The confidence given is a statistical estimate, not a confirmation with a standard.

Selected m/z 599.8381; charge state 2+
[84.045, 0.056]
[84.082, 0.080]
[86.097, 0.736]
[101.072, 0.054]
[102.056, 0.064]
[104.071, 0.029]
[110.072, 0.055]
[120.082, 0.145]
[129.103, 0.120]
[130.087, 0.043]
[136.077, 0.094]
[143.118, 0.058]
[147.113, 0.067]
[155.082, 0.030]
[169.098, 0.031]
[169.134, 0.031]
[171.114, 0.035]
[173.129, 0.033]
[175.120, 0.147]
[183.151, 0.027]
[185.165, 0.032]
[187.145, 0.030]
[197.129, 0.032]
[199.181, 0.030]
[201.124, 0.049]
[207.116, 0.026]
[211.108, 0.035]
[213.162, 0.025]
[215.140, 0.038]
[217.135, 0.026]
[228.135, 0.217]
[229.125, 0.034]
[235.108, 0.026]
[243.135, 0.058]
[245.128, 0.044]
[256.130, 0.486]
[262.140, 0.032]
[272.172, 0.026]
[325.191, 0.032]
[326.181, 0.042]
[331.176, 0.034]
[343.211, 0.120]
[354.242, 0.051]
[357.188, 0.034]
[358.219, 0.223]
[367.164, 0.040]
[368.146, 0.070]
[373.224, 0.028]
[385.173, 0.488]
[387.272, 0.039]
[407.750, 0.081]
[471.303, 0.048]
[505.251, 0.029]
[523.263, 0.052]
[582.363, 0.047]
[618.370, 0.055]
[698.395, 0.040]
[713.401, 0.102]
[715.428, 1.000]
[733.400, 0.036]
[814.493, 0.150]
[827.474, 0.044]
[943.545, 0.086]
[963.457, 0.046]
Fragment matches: [(84.045, "imm E-H2O"), (84.082, "imm K-NH3"), (86.097, "imm L/I"), (102.056, "imm E"), (120.082, "imm F"), (169.098, "internal PA"), (169.134, "internal VP-CO"), (175.120, "y_1"), (197.129, "internal VP"), (215.140, "internal IE-CO"), (217.135, "internal PF-CO"), (228.135, "a_2"), (243.135, "internal IE"), (245.128, "internal PF"), (256.130, "b_2"), (326.181, "y_3-NH3"), (343.211, "y_3"), (358.219, "y_6++"), (367.164, "b_3-H2O"), (368.146, "b_3-NH3"), (373.224, "internal PFK"), (385.173, "b_3"), (407.750, "y_7++"), (471.303, "y_4"), (618.370, "y_5"), (698.395, "y_6-NH3"), (715.428, "y_6"), (814.493, "y_7"), (943.545, "y_8")]
Putative IDs: {"(fo)-NIEVPFKPAR": "medium, 80%"}

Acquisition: Species sampled: Homo sapiens. Pediatric focal segmental glomerulosclerosis patients were compared by steroid response to find proteins and pathways linked to steroid resistance. Formalin-fixed paraffin-embedded renal biopsies from steroid-sensitive and steroid-resistant patients were profiled by label-free LC-MS/MS proteomics. Experimental condition: material: kidney biopsy, formalin-fixed paraffin-embedded; clinical group: focal segmental glomerulosclerosis (children). The proteins were cleaved with trypsin. Measured on Q Exactive HF (HCD).